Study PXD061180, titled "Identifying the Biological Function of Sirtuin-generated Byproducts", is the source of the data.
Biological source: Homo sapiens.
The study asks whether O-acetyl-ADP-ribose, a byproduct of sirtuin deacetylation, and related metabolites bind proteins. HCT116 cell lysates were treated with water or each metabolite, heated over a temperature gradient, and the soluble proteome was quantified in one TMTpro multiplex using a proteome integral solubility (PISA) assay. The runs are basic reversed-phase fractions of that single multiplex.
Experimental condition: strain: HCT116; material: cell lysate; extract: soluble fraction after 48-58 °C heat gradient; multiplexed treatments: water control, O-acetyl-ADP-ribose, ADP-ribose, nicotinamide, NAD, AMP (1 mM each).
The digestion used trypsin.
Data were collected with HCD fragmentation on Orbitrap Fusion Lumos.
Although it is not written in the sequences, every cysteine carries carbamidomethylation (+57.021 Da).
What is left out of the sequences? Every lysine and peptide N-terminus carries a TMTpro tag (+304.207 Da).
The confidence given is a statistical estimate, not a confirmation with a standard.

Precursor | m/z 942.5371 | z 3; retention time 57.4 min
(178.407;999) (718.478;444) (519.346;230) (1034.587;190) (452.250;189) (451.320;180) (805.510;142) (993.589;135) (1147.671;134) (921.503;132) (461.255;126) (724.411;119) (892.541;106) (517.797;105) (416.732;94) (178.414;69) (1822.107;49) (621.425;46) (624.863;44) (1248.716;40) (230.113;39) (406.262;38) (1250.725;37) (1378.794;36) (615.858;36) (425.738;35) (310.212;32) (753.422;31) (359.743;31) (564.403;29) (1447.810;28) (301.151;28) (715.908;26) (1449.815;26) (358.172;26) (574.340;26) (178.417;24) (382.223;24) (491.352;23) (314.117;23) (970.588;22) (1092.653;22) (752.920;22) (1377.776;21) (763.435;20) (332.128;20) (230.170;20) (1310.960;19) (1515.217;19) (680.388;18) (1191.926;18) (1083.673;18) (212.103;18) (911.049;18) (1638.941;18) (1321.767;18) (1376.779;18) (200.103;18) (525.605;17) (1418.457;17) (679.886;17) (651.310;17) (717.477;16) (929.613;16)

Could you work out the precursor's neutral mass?
Mass (neutral) 2824.589 Da, computed as (m/z − 1.00728) × 3.

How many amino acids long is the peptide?
Residues: 23.

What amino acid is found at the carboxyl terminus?
Lysine (K)

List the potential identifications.
TIPM(ox)SAIITQAGATGVTSSPGIK, 99%

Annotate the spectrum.
mz,ion
200.10,int(QA)
212.10,int(TQ-H2O)
230.11,int(TQ)
301.15,int(TQA)
314.12,int(PM(ox)S-H2O)
332.13,int(PM(ox)S)
358.17,int(TQAG)
359.74,y4++
406.26,b1
451.32,y1
491.35,a2
519.35,b2
564.40,y2
621.43,y3
718.48,y4
763.44,b4
805.51,y5
892.54,y6
921.50,b6
970.59,b7-CH4SO
993.59,y7
1034.59,b7
1083.67,b8-CH4SO
1092.65,y8
1147.67,b8
1248.72,b9
1250.73,y10
1321.77,y11
1376.78,b10
1377.78,b10 isotope
1378.79,y12
1447.81,b11
1449.82,y13

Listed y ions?
y1, y2, y3, y4, y5, y6, y7, y8, y10, y11, y12 and y13.

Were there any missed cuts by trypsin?
None present.

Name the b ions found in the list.
b1, b2, b4, b6, b7, b8, b9, b10 and b11.

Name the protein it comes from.
Host cell factor 1 (HCFC1, P51610), residues 771 to 793.